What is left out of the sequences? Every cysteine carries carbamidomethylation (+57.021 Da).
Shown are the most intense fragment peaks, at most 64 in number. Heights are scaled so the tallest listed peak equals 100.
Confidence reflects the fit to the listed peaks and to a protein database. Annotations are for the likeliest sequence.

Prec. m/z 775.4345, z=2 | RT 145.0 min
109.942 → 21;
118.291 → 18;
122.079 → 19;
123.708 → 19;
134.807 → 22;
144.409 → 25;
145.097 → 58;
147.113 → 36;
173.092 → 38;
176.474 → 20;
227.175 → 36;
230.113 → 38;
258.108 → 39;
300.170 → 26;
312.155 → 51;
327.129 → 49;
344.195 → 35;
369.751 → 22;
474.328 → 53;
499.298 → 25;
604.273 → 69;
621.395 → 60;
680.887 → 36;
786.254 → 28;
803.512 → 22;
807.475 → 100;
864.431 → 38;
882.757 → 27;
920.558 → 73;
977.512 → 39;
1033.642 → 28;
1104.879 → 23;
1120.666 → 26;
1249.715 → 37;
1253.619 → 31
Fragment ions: 145.097 = a2, 147.113 = y1, 173.092 = b2, 227.175 = int(LL), 230.113 = int(QE-CO), 258.108 = int(QE), 300.170 = int(LW), 474.328 = y4, 621.395 = y5, 807.475 = y6, 920.558 = y7, 1033.642 = y8, 1120.666 = y9, 1249.715 = y10
First choice: TAQESLLWFTLIK (high, 99%)
Modified residues: none | Theoretical neutral mass: 1548.8552 Da | Error: -0.5 ppm | Matched intensity: 50% | Backbone bonds with an ion: 9 of 12 | Taxon: Sparus aurata

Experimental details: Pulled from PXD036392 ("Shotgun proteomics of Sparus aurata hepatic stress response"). The biological source of the sample is Sparus aurata. Liver proteins extracted in urea/thiourea/CHAPS, cleaned up, SP3 digestion with Trypsin/LysC; 500 ng peptides on nanoLC (50 cm C18 EASY-Spray) coupled to Q Exactive, positive-mode DDA top-10 HCD, label-free. Sample details: material: liver; trial: overcrowding; time: 54 days. Digestion: trypsin. MS/MS acquired on Q Exactive.